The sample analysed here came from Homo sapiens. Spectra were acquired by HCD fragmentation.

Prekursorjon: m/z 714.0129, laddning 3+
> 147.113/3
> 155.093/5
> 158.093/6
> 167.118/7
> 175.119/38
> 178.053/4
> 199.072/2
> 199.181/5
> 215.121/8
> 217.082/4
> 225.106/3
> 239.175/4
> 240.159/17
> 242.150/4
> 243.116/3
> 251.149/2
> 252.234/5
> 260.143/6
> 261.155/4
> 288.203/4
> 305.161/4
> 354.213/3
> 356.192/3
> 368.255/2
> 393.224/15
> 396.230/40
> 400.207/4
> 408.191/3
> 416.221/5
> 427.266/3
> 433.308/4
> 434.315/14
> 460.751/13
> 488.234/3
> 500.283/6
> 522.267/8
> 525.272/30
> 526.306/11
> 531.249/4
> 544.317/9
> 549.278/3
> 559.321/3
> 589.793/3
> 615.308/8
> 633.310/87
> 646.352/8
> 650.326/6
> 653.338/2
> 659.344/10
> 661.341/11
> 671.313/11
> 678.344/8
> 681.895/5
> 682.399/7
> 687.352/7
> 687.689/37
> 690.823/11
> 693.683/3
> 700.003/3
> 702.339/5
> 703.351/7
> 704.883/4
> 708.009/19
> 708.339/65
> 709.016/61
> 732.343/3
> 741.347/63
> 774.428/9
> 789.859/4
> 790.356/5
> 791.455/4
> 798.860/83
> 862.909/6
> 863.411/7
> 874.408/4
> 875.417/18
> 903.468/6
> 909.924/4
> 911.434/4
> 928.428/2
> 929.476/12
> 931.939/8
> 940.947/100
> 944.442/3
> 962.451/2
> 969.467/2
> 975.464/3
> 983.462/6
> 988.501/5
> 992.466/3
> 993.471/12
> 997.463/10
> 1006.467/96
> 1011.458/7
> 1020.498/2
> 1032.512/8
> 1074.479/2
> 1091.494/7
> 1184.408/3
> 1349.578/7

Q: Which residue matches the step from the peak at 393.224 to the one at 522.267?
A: With a residue mass of 129.043, glutamate (E) matches the gap of 129.043.

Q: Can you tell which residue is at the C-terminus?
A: Arginine [R].

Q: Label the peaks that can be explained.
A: 158.093 = y(1)-NH3, 175.119 = y(1), 199.072 = internal DT-H2O, 217.082 = internal DT, 260.143 = internal KM, 305.161 = y(2)-NH3, 393.224 = y(3), 396.230 = y(6)++, 460.751 = y(7)++, 522.267 = y(4), 525.272 = y(8)++, 589.793 = y(9)++, 633.310 = y(10)++, 661.341 = y(5)-NH3, 690.823 = y(11)++, 708.339 = precursor-NH3+++, 732.343 = y(12)-H2O++, 741.347 = y(12)++, 774.428 = y(6)-NH3, 789.859 = y(13)-H2O++, 790.356 = y(13)-H2O++ isotope, 791.455 = y(6), 798.860 = y(13)++, 862.909 = y(14)++, 863.411 = y(14)++ isotope, 903.468 = y(7)-NH3, 928.428 = y(15)++, 983.462 = b(16)++, 1032.512 = y(8)-NH3, 1074.479 = b(9)-NH3

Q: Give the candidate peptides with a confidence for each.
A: RKMKDTDSEEEIREAFR, 90%